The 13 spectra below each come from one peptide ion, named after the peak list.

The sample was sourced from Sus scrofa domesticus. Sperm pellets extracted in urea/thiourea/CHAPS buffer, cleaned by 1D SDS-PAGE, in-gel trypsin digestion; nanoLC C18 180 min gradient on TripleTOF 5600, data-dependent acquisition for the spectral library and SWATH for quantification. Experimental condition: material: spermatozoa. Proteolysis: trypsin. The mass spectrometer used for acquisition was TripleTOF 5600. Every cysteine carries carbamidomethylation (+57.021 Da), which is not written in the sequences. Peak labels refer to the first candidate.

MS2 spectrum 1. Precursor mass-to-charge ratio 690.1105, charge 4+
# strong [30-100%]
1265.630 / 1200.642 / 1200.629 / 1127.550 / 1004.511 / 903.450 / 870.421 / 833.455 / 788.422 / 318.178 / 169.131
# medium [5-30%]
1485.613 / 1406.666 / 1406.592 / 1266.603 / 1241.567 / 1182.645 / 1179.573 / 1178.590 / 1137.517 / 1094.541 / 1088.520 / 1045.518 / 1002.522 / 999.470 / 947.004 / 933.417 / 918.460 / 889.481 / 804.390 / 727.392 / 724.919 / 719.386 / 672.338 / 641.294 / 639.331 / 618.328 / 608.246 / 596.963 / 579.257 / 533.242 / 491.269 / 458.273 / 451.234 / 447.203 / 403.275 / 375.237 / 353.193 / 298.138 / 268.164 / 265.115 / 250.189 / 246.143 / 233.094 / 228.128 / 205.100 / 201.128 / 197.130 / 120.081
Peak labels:
y6 788.422
y7 +D 903.450
y8 +T 1004.511
y10 +PV 1200.629
b3 +KFV 375.237
b8 870.421
b9 +E 999.470
b10 +Q 1127.550
b4-H2O 458.273
internal GLP 268.164
internal LFG 318.178
F immonium 120.081
Top candidate: KFVTYSSGEQLFGLPVTDYEVLHK (highly likely)
Theoretical neutral mass: 2756.4061 Da
Precursor neutral mass: 2756.413 Da

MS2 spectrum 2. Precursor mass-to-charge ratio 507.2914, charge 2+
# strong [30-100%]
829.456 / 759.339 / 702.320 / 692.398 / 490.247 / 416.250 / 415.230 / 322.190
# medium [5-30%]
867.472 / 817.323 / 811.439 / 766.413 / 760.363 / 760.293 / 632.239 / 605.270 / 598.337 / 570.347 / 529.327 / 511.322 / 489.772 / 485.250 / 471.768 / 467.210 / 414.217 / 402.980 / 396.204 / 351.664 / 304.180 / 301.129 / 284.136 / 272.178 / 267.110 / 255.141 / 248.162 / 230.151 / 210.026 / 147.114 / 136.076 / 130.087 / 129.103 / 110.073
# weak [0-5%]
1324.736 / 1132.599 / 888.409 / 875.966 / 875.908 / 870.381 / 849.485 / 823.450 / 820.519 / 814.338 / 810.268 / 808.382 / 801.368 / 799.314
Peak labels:
y1 +K 147.114
y2 +T 248.162
y4 +PA 416.250
y5 +L 529.327
y6 +Y 692.398
y7 +H 829.456
y7++ 415.230
y8++ +L 471.768
b3 +ALH 322.190
b4 +Y 485.250
b5 +L 598.337
b7 +PA 766.413
b8 +T 867.472
y1-H2O 129.103
y1-NH3 130.087
y2-H2O 230.151
y5-H2O 511.322
y7-H2O 811.439
b3-H2O 304.180
internal HY 301.129
internal LHY 414.217
H immonium 110.073
Y immonium 136.076
Top candidate: ALHYLPATK (almost certain)
Theoretical neutral mass: 1012.5706 Da
Organism: Sus scrofa
Precursor neutral mass: 1012.568 Da

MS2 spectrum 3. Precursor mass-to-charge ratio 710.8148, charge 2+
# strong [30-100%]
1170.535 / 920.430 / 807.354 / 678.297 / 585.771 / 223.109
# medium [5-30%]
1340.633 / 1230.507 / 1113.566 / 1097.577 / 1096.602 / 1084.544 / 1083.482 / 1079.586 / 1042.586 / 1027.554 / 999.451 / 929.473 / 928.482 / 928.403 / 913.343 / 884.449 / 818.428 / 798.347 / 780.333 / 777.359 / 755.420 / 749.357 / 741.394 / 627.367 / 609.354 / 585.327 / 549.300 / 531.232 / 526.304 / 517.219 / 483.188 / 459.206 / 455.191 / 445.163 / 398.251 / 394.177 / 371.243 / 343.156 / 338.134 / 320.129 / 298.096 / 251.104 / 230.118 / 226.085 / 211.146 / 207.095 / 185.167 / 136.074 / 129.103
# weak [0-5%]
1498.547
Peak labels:
y3 +CSK 394.177
y4 +H 531.232
y5 +F 678.297
y6 +E 807.354
y7 +I 920.430
y8 +Y 1083.482
y9 +S 1170.535
y9++ 585.771
b2 +SY 251.104
b3 +S 338.134
y1-H2O 129.103
b3-H2O 320.129
b4-H2O 483.188
a2 223.109
internal HC 298.096
internal FHC 445.163
Y immonium 136.074
Top candidate: SYSYIEFHCSK (almost certain)
Theoretical neutral mass: 1419.6129 Da
Organism: Sus scrofa
Precursor neutral mass: 1419.615 Da

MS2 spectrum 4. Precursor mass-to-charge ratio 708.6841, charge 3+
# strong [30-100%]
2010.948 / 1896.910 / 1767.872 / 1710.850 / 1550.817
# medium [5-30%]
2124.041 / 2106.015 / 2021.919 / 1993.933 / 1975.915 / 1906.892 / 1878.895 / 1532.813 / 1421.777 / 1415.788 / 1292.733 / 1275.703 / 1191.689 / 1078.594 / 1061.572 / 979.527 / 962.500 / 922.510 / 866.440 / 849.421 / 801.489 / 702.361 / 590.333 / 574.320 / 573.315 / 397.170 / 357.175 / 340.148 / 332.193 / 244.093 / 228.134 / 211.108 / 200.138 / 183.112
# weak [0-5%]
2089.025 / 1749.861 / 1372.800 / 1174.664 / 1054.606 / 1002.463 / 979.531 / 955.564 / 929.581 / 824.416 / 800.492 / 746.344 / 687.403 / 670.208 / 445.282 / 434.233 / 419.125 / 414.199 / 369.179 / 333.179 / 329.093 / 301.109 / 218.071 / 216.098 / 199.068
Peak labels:
y5 590.333
y7 +FE 866.440
y8 +L 979.531
y9 +V 1078.594
y10 +L 1191.689
y11 +T 1292.733
y12 +E 1421.777
y13 +E 1550.817
y14 +C 1710.850
y15 +G 1767.872
y16 +E 1896.910
y17 +N 2010.948
b2 +LN 228.134
b3 +E 357.175
b4 +G 414.199
y5-NH3 573.315
y6-NH3 702.361
y7-NH3 849.421
y8-NH3 962.500
y9-NH3 1061.572
y10-NH3 1174.664
y11-NH3 1275.703
y13-H2O 1532.813
y15-H2O 1749.861
y16-H2O 1878.895
y17-NH3 1993.933
b2-NH3 211.108
b3-NH3 340.148
b4-NH3 397.170
a2 200.138
precursor 2124.041
internal NE-CO 216.098
internal NE 244.093
internal CEE 419.125
Top candidate: LNEGCEETLVLFETGTRR (almost certain)
Theoretical neutral mass: 2123.0317 Da
Organism: Sus scrofa
Precursor neutral mass: 2123.030 Da

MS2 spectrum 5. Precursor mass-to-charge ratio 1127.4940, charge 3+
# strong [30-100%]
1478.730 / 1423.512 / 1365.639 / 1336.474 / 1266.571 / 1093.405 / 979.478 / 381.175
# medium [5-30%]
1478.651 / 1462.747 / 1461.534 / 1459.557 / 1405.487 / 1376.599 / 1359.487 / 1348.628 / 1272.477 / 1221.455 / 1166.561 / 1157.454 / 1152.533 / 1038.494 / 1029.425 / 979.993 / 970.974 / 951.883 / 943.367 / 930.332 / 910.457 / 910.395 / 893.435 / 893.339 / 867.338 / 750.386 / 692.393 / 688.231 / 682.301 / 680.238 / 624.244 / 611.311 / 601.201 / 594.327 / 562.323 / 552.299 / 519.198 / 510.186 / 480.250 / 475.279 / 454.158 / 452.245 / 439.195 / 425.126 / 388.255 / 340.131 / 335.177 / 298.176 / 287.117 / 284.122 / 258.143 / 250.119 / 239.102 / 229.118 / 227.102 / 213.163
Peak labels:
y3 +LQK 388.255
y4 +S 475.279
y5 +S 562.323
y7 +ST 750.386
y9 +QC 1038.494
y10 +N 1152.533
y11 +N 1266.571
y12 +V 1365.639
y13 +I 1478.730
y18++ 979.478
b3 +SHD 340.131
b6 +GGM[+15.9949] 601.201
b7 +S 688.231
b9 +QN 930.332
b10 +Y 1093.405
b11 +Q 1221.455
b12 +D 1336.474
b13 +S 1423.512
b18++ 951.883
y2-NH3 258.143
y12-NH3 1348.628
y16-H2O++ 893.435
y18-NH3++ 970.974
b11-CH4SO 1157.454
b12-CH4SO 1272.477
b13-H2O 1405.487
b17-H2O++ 893.339
b18-NH3++ 943.367
internal PE 227.102
internal EV 229.118
internal GPE 284.122
internal PGPE 381.175
Top candidate: SHDGGM[+15.9949]SQNYQDSPGPEVIVNNQCSTSSLQK (almost certain)
Theoretical neutral mass: 3379.4681 Da
Organism: Sus scrofa
Precursor neutral mass: 3379.460 Da

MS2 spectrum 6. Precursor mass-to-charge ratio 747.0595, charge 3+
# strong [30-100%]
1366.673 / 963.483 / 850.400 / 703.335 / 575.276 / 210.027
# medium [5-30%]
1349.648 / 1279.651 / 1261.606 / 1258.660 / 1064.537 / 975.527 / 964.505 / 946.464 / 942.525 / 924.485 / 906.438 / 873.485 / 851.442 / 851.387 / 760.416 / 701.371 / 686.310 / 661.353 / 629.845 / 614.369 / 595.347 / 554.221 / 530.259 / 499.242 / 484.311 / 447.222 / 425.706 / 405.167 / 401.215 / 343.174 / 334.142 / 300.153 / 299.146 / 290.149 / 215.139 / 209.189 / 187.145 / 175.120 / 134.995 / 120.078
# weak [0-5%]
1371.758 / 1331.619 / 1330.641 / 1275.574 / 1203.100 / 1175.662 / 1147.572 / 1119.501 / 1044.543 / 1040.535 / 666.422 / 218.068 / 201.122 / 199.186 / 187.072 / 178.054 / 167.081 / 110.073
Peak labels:
y1 +R 175.120
y2 +D 290.149
y3 +D 405.167
y5 +GL 575.276
y6 +Q 703.335
y7 +F 850.400
y7++ 425.706
y8 +L 963.483
y9 +T 1064.537
y12 +GGT 1279.651
y13 +S 1366.673
b2 +TL 215.139
b6 661.353
b7 +V 760.416
y6-NH3 686.310
y8-NH3 946.464
y10-H2O 1147.572
y12-H2O 1261.606
y13-NH3 1349.648
b4-H2O 401.215
b5-H2O 530.259
b9-H2O 942.525
b13-H2O 1258.660
b14-H2O 1371.758
a2 187.145
internal GE 187.072
internal LS 201.122
internal GEI 300.153
internal FGE 334.142
internal LFGE 447.222
F immonium 120.078
Top candidate: TLFGEIVLSGGTTLFQGLDDR (almost certain)
Theoretical neutral mass: 2238.1532 Da
Organism: Sus scrofa
Precursor neutral mass: 2238.157 Da

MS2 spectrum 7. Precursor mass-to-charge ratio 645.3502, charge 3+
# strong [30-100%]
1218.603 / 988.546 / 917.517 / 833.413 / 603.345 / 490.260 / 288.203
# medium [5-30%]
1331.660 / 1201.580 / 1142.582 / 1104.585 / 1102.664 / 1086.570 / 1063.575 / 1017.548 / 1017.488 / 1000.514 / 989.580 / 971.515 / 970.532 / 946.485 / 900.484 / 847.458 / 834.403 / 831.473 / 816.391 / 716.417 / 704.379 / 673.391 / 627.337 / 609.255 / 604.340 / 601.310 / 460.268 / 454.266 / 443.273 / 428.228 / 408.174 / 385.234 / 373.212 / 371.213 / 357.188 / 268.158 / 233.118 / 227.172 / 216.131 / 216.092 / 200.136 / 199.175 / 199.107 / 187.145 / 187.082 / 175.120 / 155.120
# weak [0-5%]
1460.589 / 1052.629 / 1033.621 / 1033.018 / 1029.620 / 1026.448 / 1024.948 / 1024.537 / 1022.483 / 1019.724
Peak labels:
y1 +R 175.120
y2 +I 288.203
y4 +SD 490.260
y5 +I 603.345
y6 +I 716.417
y8 +SN 917.517
y9 +A 988.546
b2 +SK 216.131
b6 704.379
b7 +E 833.413
b8 +I 946.485
b9 +A 1017.548
b10 +S 1104.585
b11 +N 1218.603
y8-NH3 900.484
y9-H2O 970.532
y9-NH3 971.515
b2-NH3 199.107
b7-NH3 816.391
b9-NH3 1000.514
b10-H2O 1086.570
b11-NH3 1201.580
Top candidate: SKINFNEIASNIISDIR (almost certain)
Theoretical neutral mass: 1933.0269 Da
Precursor neutral mass: 1933.029 Da

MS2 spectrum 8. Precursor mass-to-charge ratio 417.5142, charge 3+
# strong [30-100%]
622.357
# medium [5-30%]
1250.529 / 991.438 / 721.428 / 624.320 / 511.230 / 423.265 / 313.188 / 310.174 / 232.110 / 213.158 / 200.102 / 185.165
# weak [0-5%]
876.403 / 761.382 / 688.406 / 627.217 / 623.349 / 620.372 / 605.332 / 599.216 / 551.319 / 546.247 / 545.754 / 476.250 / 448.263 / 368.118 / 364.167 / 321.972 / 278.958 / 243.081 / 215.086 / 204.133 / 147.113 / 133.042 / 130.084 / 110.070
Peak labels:
y1 +K 147.113
y2 +G 204.133
y3 +C 364.167
y4 +F 511.230
y5 +I 624.320
y6 +H 761.382
y7 +D 876.403
y8 +D 991.438
y9++ +V 545.754
b5 627.217
y1-NH3 130.084
a1 133.042
a2 232.110
precursor 1250.529
internal DDH 368.118
H immonium 110.070
Top candidate: CVDDHIFCGK (almost certain)
Theoretical neutral mass: 1249.5220 Da
Precursor neutral mass: 1249.521 Da

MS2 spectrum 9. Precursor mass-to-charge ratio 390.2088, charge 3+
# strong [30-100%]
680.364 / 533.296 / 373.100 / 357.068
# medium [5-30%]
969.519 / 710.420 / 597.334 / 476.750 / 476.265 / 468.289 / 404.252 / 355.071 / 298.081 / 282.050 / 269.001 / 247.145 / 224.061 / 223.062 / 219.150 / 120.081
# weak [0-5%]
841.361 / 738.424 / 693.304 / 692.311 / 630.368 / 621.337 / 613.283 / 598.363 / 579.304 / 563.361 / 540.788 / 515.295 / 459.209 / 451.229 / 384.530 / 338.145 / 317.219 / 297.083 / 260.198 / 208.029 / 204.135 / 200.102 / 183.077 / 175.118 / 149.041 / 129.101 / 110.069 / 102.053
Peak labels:
y2 +IK 260.198
y4 +AH 468.289
y5 +E 597.334
y6 +L 710.420
y8 +QM 969.519
b2 +AQ 200.102
b4 +QM 459.209
y1-H2O 129.101
y8-H2O++ 476.265
y8-NH3++ 476.750
y9-NH3++ 540.788
b2-NH3 183.077
precursor-NH3+++ 384.530
E immonium 102.053
H immonium 110.069
Top candidate: AQQMLEAHIK (highly likely)
Theoretical neutral mass: 1167.6070 Da
Precursor neutral mass: 1167.605 Da

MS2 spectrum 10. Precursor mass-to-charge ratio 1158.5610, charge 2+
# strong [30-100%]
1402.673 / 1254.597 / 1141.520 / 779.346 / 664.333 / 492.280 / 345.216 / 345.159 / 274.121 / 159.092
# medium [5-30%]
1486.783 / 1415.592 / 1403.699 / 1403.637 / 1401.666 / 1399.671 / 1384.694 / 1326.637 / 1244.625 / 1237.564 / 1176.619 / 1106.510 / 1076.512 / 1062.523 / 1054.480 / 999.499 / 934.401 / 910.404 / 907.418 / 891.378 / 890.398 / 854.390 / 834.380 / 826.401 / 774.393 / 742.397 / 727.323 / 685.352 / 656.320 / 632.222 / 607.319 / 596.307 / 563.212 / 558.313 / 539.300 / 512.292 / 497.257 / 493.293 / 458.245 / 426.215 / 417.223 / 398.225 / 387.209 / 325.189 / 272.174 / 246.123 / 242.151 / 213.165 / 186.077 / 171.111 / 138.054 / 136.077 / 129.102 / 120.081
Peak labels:
y3 +PTK 345.216
y4 +F 492.280
y5 +D 607.319
y6 +G 664.333
y7 +D 779.346
y8 +Q 907.418
y9 +F 1054.480
y10 +S 1141.520
y11 +L 1254.597
y12 +F 1401.666
b2 +VA 171.111
b9 1062.523
y1-H2O 129.102
y8-NH3 890.398
y11-NH3 1237.564
b4-H2O 426.215
b5-H2O 539.300
b11-H2O 1244.625
internal LQ 242.151
F immonium 120.081
W immonium 159.092
Top candidate: VASWLQTEFLSFQDGDFPTK (almost certain)
Theoretical neutral mass: 2315.1110 Da
Precursor neutral mass: 2315.107 Da

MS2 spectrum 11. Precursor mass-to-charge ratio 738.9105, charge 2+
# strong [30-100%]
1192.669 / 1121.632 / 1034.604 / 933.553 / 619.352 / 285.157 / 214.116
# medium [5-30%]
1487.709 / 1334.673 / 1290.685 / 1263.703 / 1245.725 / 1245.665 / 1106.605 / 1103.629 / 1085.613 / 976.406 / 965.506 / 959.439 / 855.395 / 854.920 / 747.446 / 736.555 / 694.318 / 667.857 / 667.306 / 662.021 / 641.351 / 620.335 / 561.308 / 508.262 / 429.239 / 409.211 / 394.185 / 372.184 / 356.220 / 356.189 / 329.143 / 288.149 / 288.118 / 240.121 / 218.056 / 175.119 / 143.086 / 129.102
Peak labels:
y1 +R 175.119
y5 619.352
y6 +K 747.446
y8 +SV 933.553
y9 +T 1034.604
y10 +S 1121.632
y11 +A 1192.669
y12 +A 1263.703
b3 +AAA 214.116
b4 +A 285.157
b5 +A 356.189
y10-H2O 1103.629
Top candidate: AAAAASTSVKPIFSR (almost certain)
Theoretical neutral mass: 1475.8096 Da
Precursor neutral mass: 1475.806 Da

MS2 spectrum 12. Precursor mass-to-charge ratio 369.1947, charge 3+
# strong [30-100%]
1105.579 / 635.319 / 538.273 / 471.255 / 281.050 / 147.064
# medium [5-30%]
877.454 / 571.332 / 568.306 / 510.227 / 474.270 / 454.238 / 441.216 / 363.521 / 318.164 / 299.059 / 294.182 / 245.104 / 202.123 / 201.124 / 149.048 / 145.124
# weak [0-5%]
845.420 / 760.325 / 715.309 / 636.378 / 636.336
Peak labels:
y2 +FK 294.182
y3 +M[+15.9949] 441.216
y4 +P 538.273
y5 +P 635.319
y5++ 318.164
y7 +KN 877.454
b4 471.255
b5 +P 568.306
y4-CH4SO 474.270
a2 201.124
precursor-NH3+++ 363.521
Top candidate: DLKNPPM[+15.9949]FK (almost certain)
Theoretical neutral mass: 1104.5638 Da
Precursor neutral mass: 1104.562 Da

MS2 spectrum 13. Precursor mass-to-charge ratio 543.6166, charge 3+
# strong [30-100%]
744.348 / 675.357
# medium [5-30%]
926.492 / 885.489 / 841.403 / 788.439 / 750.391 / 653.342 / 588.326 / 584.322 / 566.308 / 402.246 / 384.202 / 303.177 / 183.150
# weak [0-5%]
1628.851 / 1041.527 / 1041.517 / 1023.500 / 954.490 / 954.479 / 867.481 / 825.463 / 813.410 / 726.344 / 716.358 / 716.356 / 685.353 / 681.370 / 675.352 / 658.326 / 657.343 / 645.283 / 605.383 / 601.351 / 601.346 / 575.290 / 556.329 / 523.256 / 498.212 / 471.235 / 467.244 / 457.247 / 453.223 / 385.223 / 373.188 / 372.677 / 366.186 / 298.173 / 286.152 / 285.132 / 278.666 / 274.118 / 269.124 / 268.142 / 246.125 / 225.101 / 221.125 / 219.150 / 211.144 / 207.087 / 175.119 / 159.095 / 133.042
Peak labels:
y1 +R 175.119
y2 +Q 303.177
y3 +V 402.246
y4 +W 588.326
y5 +S 675.357
y6 +I 788.439
y7 +P 885.489
b3 +VFH 384.202
b4 +S 471.235
b5 +L 584.322
b6 +C 744.348
b6++ 372.677
b7 +P 841.403
b8 +I 954.490
b9 +S 1041.517
y2-NH3 286.152
y3-NH3 385.223
y5-H2O 657.343
y5-NH3 658.326
y7-H2O 867.481
b3-H2O 366.186
b4-H2O 453.223
b5-H2O 566.308
b6-H2O 726.344
b9-H2O 1023.500
a2 219.150
a6 716.356
a7 813.410
a8 926.492
internal PI-CO 183.150
internal PI 211.144
internal SW-CO 246.125
internal SW 274.118
internal FH 285.132
internal SWV 373.188
internal HSLC 498.212
C(cam) immonium 133.042
Top candidate: VFHSLCPISWVQR (almost certain)
Theoretical neutral mass: 1627.8293 Da
Organism: Sus scrofa
Precursor neutral mass: 1627.828 Da